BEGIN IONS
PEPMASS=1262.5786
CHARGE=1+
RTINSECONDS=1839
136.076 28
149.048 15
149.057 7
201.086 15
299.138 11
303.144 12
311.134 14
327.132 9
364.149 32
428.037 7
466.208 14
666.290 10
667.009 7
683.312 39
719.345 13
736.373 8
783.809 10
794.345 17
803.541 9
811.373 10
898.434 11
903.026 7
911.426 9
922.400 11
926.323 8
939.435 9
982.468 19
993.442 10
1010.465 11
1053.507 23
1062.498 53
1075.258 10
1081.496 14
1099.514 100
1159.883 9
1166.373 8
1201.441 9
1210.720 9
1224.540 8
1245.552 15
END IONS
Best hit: AEYYRQQAAY (secure)
Modified residues: none
Elemental formula: C57H79N15O18
Mass error: -1.1 ppm
Backbone bonds with an ion: 8 of 9
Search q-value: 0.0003
Observed mass: 1261.571 Da
Matched peaks: 136.076 -> Imm-Y; 201.086 -> b2; 299.138 -> internal YY-CO; 327.132 -> internal YY; 364.149 -> b3; 666.290 -> b5-NH3; 683.312 -> b5; 719.345 -> y6-NH3; 736.373 -> y6; 794.345 -> b6-NH3; 811.373 -> b6; 922.400 -> b7-NH3; 939.435 -> b7; 982.468 -> a8; 993.442 -> b8-NH3; 1010.465 -> b8; 1053.507 -> a9; 1062.498 -> y8; 1081.496 -> b9; 1245.552 -> prec-NH3

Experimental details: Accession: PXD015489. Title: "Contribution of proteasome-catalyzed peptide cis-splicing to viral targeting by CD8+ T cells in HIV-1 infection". Taxon: Homo sapiens. The sample: strain: C8166; material: T cell line cells; treatment: HIV-1 IIIB infection; extract: HLA class I-bound peptides (W6/32 immunoprecipitation). Digestion protocol: none (no protease). The measurements were made on Orbitrap Fusion Lumos.